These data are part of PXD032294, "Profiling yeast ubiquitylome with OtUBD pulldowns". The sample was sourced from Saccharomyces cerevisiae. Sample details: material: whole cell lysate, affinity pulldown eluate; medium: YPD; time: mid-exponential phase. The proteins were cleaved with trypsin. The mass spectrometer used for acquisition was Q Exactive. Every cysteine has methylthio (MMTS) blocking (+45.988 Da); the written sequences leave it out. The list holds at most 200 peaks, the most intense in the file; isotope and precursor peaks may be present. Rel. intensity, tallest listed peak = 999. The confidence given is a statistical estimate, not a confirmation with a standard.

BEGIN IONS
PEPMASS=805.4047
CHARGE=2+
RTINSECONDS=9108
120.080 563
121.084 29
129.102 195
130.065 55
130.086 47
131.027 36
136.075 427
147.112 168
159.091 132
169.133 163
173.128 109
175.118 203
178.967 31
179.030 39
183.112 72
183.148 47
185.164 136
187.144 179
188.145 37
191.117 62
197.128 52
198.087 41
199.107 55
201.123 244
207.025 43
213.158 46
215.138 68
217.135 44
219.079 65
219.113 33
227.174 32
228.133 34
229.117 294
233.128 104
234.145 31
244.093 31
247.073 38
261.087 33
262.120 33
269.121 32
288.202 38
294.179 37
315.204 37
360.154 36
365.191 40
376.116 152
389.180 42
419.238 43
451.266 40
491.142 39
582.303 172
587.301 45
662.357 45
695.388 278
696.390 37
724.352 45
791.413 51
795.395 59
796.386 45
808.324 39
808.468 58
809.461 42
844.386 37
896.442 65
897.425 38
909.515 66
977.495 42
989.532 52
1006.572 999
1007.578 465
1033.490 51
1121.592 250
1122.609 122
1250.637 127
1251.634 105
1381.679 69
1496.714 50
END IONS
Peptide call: IDMEDPTIIMYIR
Probability correct: 99%
PTMs: none
Formula: C71H116N16O22S2
Precursor mass error: +3.5 ppm
Explained intensity: 59%
Backbone bonds with an ion: 12 of 12
From protein: SRP-independent targeting protein 3 (PHO88, P38264)
Location: 21-33
Observed mass: 1608.795 Da
Order not fixed by the main ion series: none
Assignments:
  136.08 immonium Y
  175.12 y1
  187.14 TI-CO internal
  188.15 TI-CO internal+i
  197.13 TI-H2O internal
  199.11 PT internal
  201.12 a2
  215.14 TI internal
  219.08 DM-CO internal
  227.17 II internal
  229.12 b2
  247.07 DM internal
  261.09 ME internal
  288.20 y2
  360.15 b3
  376.12 DME internal
  451.27 y3
  491.14 DMED internal
  582.30 y4
  695.39 y5
  696.39 y5+i
  796.39 prec-H2O²⁺
  808.47 y6
  909.52 y7
  1006.57 y8
  1007.58 y8+i
  1121.59 y9
  1250.64 y10
  1251.63 y10+i
  1381.68 y11
  1496.71 y12